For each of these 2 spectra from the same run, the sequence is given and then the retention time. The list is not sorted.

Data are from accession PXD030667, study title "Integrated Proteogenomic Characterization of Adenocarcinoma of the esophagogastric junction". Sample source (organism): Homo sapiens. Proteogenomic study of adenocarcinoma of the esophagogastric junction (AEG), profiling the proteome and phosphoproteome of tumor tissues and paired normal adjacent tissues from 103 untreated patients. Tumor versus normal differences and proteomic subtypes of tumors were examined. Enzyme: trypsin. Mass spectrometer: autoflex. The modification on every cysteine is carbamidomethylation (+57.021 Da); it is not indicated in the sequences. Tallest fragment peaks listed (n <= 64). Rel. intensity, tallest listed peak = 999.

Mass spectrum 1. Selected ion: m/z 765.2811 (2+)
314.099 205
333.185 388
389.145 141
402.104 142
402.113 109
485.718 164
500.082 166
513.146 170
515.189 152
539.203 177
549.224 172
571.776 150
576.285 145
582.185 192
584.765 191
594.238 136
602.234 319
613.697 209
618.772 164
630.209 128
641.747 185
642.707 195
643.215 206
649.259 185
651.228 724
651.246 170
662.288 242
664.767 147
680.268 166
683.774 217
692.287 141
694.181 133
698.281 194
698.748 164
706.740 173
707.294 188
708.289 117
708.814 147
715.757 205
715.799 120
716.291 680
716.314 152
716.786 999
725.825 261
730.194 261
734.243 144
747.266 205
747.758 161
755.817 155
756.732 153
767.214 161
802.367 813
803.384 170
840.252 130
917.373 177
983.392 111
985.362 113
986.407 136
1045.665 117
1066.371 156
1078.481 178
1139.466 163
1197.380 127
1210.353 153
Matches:
1) VECGS[+79.9663]DPEENSAR - 0.99
Fragment matches:
333.185 → y_3
389.145 → b_3
500.082 → int CGS[+79.9663]D
515.189 → b_5-H3PO4
576.285 → y_5
602.234 → y_11-H3PO4^2
630.209 → b_6-H3PO4
642.707 → y_11-NH3^2
651.228 → y_11^2
706.740 → y_12-H2O^2
715.757 → y_12^2
716.291 → precursor-H3PO4^2
716.786 → precursor-H3PO4^2 M+1
802.367 → y_7
985.362 → b_9-H3PO4
986.407 → y_9-H3PO4
1066.371 → y_9-H2O
1197.380 → b_10
tR = 13.0 min

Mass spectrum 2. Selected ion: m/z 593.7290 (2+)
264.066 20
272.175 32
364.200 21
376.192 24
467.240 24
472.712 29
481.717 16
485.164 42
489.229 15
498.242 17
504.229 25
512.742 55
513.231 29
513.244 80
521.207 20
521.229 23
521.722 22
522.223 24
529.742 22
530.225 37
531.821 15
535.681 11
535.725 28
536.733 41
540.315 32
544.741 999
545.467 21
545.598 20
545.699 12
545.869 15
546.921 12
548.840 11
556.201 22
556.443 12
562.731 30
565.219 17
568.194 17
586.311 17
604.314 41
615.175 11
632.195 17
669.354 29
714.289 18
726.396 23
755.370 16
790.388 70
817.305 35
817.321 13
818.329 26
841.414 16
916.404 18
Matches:
1) GS[+79.9663]GDGEM[+15.9949]GKPR - 0.99
Fragment matches:
272.175 → y_2
472.712 → y_9-H2O^2
481.717 → y_9^2
485.164 → b_6-H3PO4
544.741 → precursor-H3PO4^2
565.219 → y_10^2
604.314 → y_5
632.195 → b_7-H3PO4
790.388 → y_7
817.321 → b_9-H3PO4
841.414 → y_8-CH4SO
tR = 3.4 min